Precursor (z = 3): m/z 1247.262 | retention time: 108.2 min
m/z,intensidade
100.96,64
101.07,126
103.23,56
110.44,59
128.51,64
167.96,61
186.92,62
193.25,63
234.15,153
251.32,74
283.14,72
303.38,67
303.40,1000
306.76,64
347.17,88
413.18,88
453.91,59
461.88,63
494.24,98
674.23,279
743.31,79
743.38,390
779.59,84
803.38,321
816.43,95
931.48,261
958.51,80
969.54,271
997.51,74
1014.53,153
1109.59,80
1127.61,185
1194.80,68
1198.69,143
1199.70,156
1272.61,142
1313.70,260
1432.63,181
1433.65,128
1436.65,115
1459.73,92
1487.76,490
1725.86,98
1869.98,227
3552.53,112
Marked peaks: immonium Q at 101.07; y_2 at 234.15; int PAN at 283.14; b_3 at 347.17; int NPNS at 413.18; b_4 at 494.24; y_7 at 803.38; y_8 at 931.48; b_11 at 1272.61; y_12 at 1313.70; b_12 at 1432.63; y_16 at 1725.86
Ranked matches:
- AFQFVEQHGEVC[Carbamidomethyl]PANWNPNSNPATIKPDVEESK (confidence 0.90)
Mods: carbamidomethylation on C12 | Share of listed intensity explained: 27% | Backbone bonds with an ion: 9 of 32 | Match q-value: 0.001 | Precursor neutral mass: 3738.764 Da

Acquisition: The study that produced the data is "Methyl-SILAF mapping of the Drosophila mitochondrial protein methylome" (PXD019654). Organism: Drosophila melanogaster. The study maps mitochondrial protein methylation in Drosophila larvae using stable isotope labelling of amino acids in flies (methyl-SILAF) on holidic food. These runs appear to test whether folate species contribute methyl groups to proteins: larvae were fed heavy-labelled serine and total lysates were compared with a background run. Enzymatic digestion was performed using trypsin. Fragmented by HCD.